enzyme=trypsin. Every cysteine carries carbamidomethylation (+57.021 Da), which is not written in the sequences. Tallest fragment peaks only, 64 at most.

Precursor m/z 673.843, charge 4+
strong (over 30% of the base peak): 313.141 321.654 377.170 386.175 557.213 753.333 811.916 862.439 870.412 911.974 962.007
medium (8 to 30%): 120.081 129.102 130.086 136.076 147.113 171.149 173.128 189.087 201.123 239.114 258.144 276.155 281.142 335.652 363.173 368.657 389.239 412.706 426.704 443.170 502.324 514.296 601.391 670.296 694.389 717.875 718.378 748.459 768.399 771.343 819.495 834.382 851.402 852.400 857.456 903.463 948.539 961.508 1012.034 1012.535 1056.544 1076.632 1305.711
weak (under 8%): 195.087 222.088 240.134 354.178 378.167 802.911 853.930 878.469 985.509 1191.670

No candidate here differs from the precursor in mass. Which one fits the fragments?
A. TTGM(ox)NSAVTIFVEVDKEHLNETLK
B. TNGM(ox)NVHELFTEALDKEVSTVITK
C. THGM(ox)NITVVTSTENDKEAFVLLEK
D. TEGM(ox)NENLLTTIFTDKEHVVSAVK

The peptide is THGM(ox)NITVVTSTENDKEAFVLLEK (C). Matches (b and y ions) = 1 for A, 2 for B, 27 for C and 1 for D.

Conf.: confident, 99%
Peaks accounted for:
imm. F: 120.081
y1-H2O: 129.102
y1-NH3: 130.086
y1: 147.113
internal-TV-CO: 173.128
internal-TS: 189.087
internal-HG: 195.087
internal-TV: 201.123
b4++: 222.088
b2: 239.114
y2-H2O: 258.144
y2: 276.155
b6++: 335.652
b7-H2O++: 377.170
b7++: 386.175
y3: 389.239
b8-H2O++: 426.704
b4: 443.170
y4: 502.324
b5: 557.213
y5: 601.391
b6: 670.296
y12++: 717.875
y12++ isotope: 718.378
y6: 748.459
b7-H2O: 753.333
y13++: 768.399
b7: 771.343
y14-H2O++: 802.911
y14++: 811.916
y7: 819.495
b8-H2O: 852.400
y15-NH3++: 853.930
y15++: 862.439
b8: 870.412
y16-NH3++: 903.463
y16++: 911.974
y8: 948.539
y17++: 961.508
y17++ isotope: 962.007
y18++: 1012.034
y18++ isotope: 1012.535
y9: 1076.632
y10: 1191.670
y11: 1305.711